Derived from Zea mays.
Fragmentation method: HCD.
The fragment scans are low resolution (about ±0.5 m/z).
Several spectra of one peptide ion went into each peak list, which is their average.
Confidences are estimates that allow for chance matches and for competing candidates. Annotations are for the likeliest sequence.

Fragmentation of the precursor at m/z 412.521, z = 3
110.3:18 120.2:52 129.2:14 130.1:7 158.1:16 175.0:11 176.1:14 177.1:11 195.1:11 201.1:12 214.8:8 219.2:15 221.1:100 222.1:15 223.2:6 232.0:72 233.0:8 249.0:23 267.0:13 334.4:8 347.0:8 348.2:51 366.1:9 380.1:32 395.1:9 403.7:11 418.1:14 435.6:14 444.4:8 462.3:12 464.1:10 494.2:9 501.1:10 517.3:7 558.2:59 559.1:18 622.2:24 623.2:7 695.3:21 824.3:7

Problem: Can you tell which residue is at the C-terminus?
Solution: R, arginine.

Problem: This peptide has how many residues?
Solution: Length: 11 residues.

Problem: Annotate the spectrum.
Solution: 221.1 -> a2, 232.0 -> y2, 120.2 -> Imm-F, 348.2 -> b3, 380.1 -> y7^2+, 622.2 -> y6, 249.0 -> b2, 158.1 -> y1-17, 418.1 -> y4, 435.6 -> y8-18^2+, 175.0 -> y1, 494.2 -> y9^2+, 347.0 -> y3, 623.2 -> y6 M+1

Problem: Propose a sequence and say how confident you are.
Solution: TFVEHGM[Oxidation]ADGR
Match probability: 99%
Alternative assignments: none

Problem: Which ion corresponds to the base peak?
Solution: The signal at m/z 221.1 corresponds to a2, namely the first 2 residues (TF), charge 1+, minus CO.

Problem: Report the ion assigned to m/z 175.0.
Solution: For m/z 175.0, the assignment is y1: the last residue (R), charge 1+.

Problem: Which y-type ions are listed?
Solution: y1, y2, y3, y4, y6, y7 and y9.